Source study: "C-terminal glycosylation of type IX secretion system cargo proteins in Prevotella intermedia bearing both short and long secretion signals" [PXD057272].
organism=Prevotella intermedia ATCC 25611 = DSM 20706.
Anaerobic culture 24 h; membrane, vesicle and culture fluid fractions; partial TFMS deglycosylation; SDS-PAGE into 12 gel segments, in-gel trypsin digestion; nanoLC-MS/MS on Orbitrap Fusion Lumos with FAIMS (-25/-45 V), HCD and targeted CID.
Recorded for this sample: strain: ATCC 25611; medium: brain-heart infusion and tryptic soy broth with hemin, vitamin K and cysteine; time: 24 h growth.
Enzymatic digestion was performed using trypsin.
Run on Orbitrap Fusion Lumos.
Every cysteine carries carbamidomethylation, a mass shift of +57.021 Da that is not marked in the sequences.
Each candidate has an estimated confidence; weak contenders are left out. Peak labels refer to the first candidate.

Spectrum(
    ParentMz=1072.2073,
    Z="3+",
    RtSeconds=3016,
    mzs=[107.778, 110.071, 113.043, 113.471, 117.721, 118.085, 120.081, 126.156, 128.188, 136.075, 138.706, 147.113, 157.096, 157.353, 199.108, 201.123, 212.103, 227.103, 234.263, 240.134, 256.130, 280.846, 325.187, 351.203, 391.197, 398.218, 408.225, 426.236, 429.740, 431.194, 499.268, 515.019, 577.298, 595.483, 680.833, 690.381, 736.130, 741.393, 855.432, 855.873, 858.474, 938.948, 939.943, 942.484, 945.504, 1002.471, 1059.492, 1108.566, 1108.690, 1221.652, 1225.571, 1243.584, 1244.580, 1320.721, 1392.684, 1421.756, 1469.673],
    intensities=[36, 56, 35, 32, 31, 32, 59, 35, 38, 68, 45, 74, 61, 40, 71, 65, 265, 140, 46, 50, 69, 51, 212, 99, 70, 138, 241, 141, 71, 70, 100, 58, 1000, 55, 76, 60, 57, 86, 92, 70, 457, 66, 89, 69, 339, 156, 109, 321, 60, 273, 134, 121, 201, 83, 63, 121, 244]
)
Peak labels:
110.071	Imm-H
120.081	Imm-F
136.075	Imm-Y
147.113	y1
199.108	internal PE-CO
201.123	internal TV
212.103	internal PN
227.103	internal PE
256.130	internal SPA
325.187	internal PNL
351.203	y3
398.218	b3
426.236	internal PNLT
429.740	y8++
431.194	internal PEGF
499.268	b4
577.298	y5
690.381	y6
741.393	b6
855.432	b7
858.474	y8
938.948	b17-H2O++
945.504	y9
1002.471	b8
1059.492	b9
1108.566	y10
1221.652	y11
1225.571	b11-H2O
1243.584	b11
1320.721	y12
1421.756	y13
1469.673	b13
Suggested sequence: FLHTLENM[Oxidation]GPSPEPNLTVLYSPALPEGFK
Confidence: 0.99
Alternative assignments: none
Mods: oxidation on M8
Molecular formula: C148H224N34O44S
Intensity explained: 77%
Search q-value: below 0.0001
Stretches of unproven order: F1-H3, L5-E6, P10-S11, P12-E13, P14-L16, P22-A23, P25-E26, G27-F28